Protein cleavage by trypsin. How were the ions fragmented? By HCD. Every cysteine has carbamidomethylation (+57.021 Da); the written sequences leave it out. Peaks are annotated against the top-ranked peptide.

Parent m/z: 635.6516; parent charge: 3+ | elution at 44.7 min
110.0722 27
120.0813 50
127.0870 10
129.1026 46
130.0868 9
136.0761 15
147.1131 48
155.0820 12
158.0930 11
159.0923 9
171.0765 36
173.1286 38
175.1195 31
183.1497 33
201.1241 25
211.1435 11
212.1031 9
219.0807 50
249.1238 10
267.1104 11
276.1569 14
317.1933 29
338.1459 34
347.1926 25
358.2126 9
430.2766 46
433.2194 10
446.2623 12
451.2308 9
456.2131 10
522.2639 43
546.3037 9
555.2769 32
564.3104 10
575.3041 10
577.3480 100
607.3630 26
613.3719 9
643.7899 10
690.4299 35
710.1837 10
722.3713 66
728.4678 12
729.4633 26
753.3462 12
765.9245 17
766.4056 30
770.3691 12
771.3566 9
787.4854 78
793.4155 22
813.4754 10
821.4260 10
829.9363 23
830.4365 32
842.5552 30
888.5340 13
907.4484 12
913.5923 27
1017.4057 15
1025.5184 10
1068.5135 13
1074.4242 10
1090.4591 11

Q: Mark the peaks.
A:
mz,ion
175.1195,y1
317.1933,y3
430.2766,y4
577.3480,y5
690.4299,y6
787.4854,y7
888.5340,y8
829.9363,y14++
1017.4057,b8
158.0930,y1-NH3
821.4260,y14-NH3++
219.0807,a2
358.2126,int. PLF
613.3719,int. PLFLAA
120.0813,F immonium
830.4365,y14++ M+1

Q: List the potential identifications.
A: {"DMQNNREETPLFLAAR": 0.99}